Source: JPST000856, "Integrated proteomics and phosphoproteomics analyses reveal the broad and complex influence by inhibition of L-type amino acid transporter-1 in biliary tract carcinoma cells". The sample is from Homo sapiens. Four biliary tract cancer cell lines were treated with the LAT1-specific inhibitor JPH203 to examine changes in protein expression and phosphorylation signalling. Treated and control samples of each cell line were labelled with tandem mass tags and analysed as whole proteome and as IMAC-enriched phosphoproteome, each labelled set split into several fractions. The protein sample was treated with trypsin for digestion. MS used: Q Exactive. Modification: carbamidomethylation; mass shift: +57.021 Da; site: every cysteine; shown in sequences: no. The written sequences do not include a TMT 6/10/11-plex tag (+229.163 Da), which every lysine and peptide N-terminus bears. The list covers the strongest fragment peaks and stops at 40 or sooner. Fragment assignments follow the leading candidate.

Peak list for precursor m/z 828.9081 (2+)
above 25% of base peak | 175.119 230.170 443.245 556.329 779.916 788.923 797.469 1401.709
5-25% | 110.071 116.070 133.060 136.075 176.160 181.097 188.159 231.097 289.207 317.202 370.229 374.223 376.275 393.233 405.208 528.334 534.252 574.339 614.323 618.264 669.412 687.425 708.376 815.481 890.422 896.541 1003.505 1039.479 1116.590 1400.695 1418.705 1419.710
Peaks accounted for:
y1	175.119
tag ion	230.170
int. ET	231.097
a1	289.207
b1	317.202
b2	374.223
y3	405.208
b3-H3PO4	443.245
y4	534.252
b4-H3PO4	556.329
b5-H3PO4	669.412
prec-H3PO4^2	779.916
b6-H3PO4	797.469
y7	890.422
b7-H3PO4	896.541
y8	1003.505
y9	1116.590
Peptide: SGS(ph)LLQVEETER
Match confidence: 99%
PTMs: phosphorylation on S3
Molecular formula: C63[13C]4H115N17[15N]O28P
Calculated monoisotopic mass: 1655.7970 Da
Precursor error: +2.8 ppm
Explained intensity: 55%
Backbone bonds with an ion: 8 of 11
Protein: Protein phosphatase Slingshot homolog 1 (SSH1, Q8WYL5)
Location: 581-592
Measured neutral mass: 1655.802 Da
Stretches of unproven order: Q6-E8, T10-E11